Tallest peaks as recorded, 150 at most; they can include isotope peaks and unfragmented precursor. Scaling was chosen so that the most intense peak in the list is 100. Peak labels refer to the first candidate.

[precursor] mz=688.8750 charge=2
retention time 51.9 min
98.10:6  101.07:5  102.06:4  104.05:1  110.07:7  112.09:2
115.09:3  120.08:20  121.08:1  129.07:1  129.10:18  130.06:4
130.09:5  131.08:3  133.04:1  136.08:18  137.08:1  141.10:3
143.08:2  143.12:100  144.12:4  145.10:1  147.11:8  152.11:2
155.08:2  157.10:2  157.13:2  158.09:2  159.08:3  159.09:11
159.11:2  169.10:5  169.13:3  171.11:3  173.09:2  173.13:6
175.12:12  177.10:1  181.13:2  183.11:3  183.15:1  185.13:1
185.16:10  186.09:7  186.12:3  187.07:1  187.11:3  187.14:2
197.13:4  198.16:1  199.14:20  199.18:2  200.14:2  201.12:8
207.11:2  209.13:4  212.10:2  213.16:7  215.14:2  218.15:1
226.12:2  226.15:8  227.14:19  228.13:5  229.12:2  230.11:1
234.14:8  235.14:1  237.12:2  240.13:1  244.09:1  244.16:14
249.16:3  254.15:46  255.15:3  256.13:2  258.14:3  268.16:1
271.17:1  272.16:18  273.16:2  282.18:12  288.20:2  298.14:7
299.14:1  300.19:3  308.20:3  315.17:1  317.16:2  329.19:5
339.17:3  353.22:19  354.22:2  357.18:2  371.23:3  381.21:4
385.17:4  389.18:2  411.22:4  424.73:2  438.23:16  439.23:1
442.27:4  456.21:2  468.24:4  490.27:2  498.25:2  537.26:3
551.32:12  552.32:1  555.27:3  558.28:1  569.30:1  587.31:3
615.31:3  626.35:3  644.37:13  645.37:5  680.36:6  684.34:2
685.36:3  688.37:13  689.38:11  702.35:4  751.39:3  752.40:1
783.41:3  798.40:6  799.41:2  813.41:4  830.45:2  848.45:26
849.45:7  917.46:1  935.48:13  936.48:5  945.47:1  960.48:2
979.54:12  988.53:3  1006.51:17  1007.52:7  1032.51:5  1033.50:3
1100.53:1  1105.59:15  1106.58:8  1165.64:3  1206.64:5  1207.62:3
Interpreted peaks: y(1) +K at 147.11, y(2) +S at 234.14, y(3) +F at 381.21, y(4) +G at 438.23, y(5) +L at 551.32, y(6) +E at 680.36, y(7) +A at 751.39, y(8) +P at 848.45, y(8)(2+) at 424.73, y(9) +S at 935.48, y(9)(2+) at 468.24, y(10) +A at 1006.51, y(11) +V at 1105.59, y(12) +T at 1206.64, b(1) +(+57.02)-L at 171.11, b(2) +T at 272.16, b(3) +V at 371.23, b(4) +A at 442.27, b(6) +SP at 626.35, y(1)-H2O at 129.10, y(1)-NH3 at 130.09, b(2)-H2O at 254.15, b(3)-H2O at 353.22, a(1) at 143.12, a(2) at 244.16, int AS-CO at 131.08, int PA-CO at 141.10, int AS at 159.08, int PA at 169.10, int TV-CO at 173.13, int TV-H2O at 183.11, int TV at 201.12, int VAS-H2O at 240.13, int ASP at 256.13, int VAS at 258.14, int PAE at 298.14, int SPAE at 385.17, int PAEL at 411.22, int PAELGF at 615.31, imm(E) at 102.06, imm(F) at 120.08, imm(F) M+1 at 121.08, a(1) M+1 at 144.12, b(2)-H2O M+1 at 255.15, b(2) M+1 at 273.16, int PAE M+1 at 299.14, b(3)-H2O M+1 at 354.22, y(4) M+1 at 439.23, y(5) M+1 at 552.32, y(7) M+1 at 752.40, y(8) M+1 at 849.45, y(9) M+1 at 936.48, y(10) M+1 at 1007.52, y(11) M+1 at 1106.58
Suggested sequence: (+57.02)-LTVASPAELGFSK
ID confidence: 0.85
Other contenders: none found
Formula: C62H101N15O20; Theoretical neutral mass: 1375.7347 Da; Error: +0.5 ppm; Explained intensity: 57%; Bond coverage: 12 of 12; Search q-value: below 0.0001; From protein: Large ribosomal subunit protein eL22 (PTTT1_LOCUS20354, A0A8J9S5Z7); Residues: 59-71; Order taken from the database: none

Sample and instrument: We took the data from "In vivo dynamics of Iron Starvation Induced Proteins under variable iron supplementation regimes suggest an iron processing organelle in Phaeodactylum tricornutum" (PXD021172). The sample was sourced from Phaeodactylum tricornutum. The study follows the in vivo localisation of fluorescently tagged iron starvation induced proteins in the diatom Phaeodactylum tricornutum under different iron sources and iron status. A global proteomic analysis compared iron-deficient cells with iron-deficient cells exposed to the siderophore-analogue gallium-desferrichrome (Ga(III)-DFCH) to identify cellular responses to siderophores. Sample details: material: cells. For digestion, trypsin was used. The instrument used was Q Exactive Plus.